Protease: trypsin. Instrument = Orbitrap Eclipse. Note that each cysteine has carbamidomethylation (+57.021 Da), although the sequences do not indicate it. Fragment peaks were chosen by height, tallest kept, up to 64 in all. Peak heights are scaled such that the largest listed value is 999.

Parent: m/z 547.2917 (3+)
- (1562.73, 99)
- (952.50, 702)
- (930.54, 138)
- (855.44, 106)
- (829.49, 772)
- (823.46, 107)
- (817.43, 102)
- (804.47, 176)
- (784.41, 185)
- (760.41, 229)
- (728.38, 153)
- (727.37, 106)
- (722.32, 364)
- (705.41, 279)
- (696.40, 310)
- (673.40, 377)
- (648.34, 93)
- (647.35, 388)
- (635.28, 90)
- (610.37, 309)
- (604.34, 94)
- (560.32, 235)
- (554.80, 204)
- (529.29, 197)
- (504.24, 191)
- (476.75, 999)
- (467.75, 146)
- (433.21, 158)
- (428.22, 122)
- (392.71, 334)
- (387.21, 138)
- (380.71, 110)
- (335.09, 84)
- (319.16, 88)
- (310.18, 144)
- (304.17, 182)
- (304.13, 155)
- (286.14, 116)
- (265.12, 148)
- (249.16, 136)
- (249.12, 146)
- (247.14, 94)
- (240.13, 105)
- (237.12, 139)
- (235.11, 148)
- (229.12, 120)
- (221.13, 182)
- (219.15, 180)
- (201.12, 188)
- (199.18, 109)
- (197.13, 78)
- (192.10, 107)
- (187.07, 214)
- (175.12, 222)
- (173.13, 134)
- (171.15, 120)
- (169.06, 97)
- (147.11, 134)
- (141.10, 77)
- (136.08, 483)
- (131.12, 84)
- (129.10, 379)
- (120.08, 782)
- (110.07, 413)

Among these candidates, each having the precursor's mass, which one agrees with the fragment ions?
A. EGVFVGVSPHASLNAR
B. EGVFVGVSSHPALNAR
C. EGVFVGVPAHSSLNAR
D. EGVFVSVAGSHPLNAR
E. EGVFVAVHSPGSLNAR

C fits best.

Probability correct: 99%
Labelled peaks: {"y9++": 476.75, "F immonium": 120.08, "y9": 952.50, "H immonium": 110.07, "y6": 647.35, "y7++": 392.71, "y5": 560.32, "y1": 175.12, "b2": 187.07, "y11++": 554.80, "y7": 784.41, "internal GVF": 304.17, "b4": 433.21, "y9-H2O++": 467.75, "y8++": 428.22, "b3": 286.14, "y8": 855.44, "b2-H2O": 169.06, "y12++": 604.34}